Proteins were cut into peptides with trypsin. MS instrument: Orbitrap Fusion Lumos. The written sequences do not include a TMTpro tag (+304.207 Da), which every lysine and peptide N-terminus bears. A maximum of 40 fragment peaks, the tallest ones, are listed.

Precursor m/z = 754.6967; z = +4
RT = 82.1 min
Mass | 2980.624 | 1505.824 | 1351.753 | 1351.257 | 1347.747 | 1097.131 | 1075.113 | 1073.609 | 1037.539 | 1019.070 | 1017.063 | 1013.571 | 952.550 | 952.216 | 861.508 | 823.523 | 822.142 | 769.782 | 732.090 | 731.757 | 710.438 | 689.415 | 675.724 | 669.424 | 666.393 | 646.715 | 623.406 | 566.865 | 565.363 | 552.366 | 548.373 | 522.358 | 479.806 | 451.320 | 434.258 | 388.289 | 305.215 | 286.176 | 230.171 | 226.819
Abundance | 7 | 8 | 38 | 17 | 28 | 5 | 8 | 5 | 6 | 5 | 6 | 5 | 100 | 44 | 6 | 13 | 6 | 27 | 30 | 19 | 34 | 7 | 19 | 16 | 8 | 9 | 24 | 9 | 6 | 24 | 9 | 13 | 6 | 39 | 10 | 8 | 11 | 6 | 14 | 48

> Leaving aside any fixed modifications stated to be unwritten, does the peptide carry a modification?
Modifications to report: none.

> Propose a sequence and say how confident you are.
ELAAIREVFGDKSPAISATK, probability 99%

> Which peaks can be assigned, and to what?
* 451.320 = y1
* 710.438 = y4
* 732.090 = b15+++ isotope
* 623.406 = y3
* 552.366 = y2
* 731.757 = b15+++
* 675.724 = b13+++
* 823.523 = y5
* 305.215 = whole tag
* 434.258 = b1
* 646.715 = b12+++
* 1505.824 = b11
* 689.415 = b4
* 861.508 = y19+++
* 822.142 = b18+++
* 479.806 = b6++
* 1097.131 = b15++

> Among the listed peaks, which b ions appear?
b1, b4, b6, b11, b12, b13, b15 and b18.

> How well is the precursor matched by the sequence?
Error in ppm: -0.3 (calculated m/z 754.6969).

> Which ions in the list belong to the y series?
y1, y2, y3, y4, y5 and y19.